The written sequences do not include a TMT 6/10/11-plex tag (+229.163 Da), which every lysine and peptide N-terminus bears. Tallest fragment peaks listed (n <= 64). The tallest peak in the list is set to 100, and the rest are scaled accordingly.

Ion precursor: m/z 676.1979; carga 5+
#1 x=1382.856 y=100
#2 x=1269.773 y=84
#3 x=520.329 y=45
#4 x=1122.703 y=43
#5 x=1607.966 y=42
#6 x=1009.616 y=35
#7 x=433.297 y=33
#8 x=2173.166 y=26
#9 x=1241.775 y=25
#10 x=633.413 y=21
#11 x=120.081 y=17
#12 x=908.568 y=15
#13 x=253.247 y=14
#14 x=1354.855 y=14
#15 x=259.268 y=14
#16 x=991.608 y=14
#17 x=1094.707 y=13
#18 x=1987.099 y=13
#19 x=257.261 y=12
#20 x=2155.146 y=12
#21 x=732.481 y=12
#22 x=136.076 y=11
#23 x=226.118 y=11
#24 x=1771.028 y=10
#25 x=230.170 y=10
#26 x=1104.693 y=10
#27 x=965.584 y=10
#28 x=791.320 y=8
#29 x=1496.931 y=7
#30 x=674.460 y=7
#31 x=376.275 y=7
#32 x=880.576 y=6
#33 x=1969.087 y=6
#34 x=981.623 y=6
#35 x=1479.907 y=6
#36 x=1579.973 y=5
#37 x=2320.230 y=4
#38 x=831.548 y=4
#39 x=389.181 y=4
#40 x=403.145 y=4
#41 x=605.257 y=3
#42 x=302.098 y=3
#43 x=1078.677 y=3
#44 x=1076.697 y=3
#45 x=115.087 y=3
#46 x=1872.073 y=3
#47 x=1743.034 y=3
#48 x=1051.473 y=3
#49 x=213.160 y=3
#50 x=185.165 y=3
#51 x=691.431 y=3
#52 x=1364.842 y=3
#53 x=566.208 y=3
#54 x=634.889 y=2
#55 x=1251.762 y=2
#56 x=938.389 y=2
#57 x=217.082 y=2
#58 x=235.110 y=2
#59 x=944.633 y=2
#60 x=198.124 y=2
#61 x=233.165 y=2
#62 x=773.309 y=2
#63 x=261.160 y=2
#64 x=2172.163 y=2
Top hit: SKPHTLFLPQYTDADFILVVLSGK (prob. 0.50); alternatively SKPHTIFLPQYTDADFILVVLSGK (prob. 0.50)
Mass alone cannot separate the I and L versions.
Ion assignments, taking the likeliest candidate:
  1382.856 b8
  1269.773 b7
  520.329 y3
  1122.703 b6
  1607.966 b10
  1009.616 b5
  433.297 y2
  2173.166 b15
  1241.775 a7
  633.413 y4
  120.081 F immonium
  908.568 b4
  1354.855 a8
  991.608 b5-H2O
  1094.707 a6
  1987.099 b13
  2155.146 b15-H2O
  732.481 y5
  136.076 Y immonium
  226.118 int. PQ
  1771.028 b11
  230.170 intact tag
  1104.693 b6-H2O
  674.460 b2
  376.275 y1
  880.576 a4
  1969.087 b13-H2O
  981.623 a5
  1479.907 b9
  1579.973 a10
  2320.230 b16
  831.548 y6
  389.181 int. PQY
  403.145 int. TDAD
  605.257 int. PQYTD
  302.098 int. DAD
  1872.073 b12
  1743.034 a11
  213.160 int. LV
  185.165 int. LV-CO
  1364.842 b8-H2O
  1251.762 b7-H2O
  217.082 int. TD
  944.633 y7
  198.124 int. PQ-CO
  233.165 int. LF-CO
  261.160 int. LF

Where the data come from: The origin of the sample is Lathyrus oleraceus subsp. oleraceus. Recorded for this sample: material: seed protein isolate. For digestion, trypsin was used. Spectrometer: Q Exactive.